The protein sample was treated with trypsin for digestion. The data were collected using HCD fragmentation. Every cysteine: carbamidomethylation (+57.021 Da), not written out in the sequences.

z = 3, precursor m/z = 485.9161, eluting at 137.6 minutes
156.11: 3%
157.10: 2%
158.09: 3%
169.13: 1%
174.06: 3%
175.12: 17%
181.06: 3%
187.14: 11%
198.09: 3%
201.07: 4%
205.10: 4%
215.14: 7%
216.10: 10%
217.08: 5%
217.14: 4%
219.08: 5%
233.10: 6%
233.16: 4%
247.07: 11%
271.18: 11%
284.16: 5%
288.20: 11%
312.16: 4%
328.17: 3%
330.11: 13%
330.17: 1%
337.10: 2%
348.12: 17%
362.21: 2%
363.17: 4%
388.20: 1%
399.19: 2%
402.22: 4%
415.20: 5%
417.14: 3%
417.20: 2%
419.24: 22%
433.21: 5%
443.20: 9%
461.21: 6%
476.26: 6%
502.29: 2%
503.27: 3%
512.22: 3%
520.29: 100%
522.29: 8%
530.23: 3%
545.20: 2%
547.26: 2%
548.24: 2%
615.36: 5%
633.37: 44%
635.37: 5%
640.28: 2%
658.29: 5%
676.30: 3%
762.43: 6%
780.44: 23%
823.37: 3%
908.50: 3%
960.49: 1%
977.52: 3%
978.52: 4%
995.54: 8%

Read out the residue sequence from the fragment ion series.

Precursor record: m/z 485.9161 | charge 3+ | neutral mass 1454.726 Da.

Beginning at water plus a proton (19.018), read the y ions from the C-terminus:
y1 175.12: +156.10 = R
y2 288.20: +113.08 = L/I
y3 419.24: +131.04 = M
y4 520.29: +101.05 = T
y5 633.37: +113.08 = L/I
y6 780.44: +147.07 = F
y7 908.50: +128.06 = Q
y8 995.54: +87.04 = S
From the end of the y ladder to the whole peptide (MH+): 460.19 = an open gap

b ions read from the N-terminal end; the starting point is a proton (1.007):
b2 247.07: +246.06 = possibly D + M
b3 348.12: +101.05 = T
b4 461.21: +113.09 = L/I
b5 548.24: +87.03 = S
b6 676.30: +128.06 = Q
b7 823.37: +147.07 = F

These steps get as far as <gap 246.06>TLSQFLTMLR, leaving the gaps open. Read L as L or I.

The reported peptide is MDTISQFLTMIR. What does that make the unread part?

Gap 246.06 -> MD (246.067)
The peptide's calculated mass is 1454.726 Da.

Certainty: high, 99%
Fragment annotation:
  520.29 y4
  633.37 y5
  780.44 y6
  419.24 y3
  348.12 b3
  175.12 y1
  330.11 b3-18
  271.18 y2-17
  187.14 internal TI-28
  247.07 b2
  288.20 y2
  216.10 internal SQ
  443.20 b4-18
  995.54 y8
  215.14 internal TI
  233.10 internal TM
  461.21 b4
  762.43 y6-18
  219.08 a2
  615.36 y5-18
  658.29 b6-18
  217.08 internal DT
  433.21 a4
  205.10 internal TM-28
  363.17 internal SQF
  978.52 y8-18 13C
  312.16 internal DTI-18
  402.22 y3-17
  977.52 y8-18
  503.27 y4-17
  676.30 b6
  530.23 b5-18
  823.37 b7
  198.09 internal SQ-18
  158.09 y1-17
  908.50 y7
  548.24 b5
  362.21 internal FLT
  417.20 internal DTIS
  502.29 y4-18
  330.17 internal DTI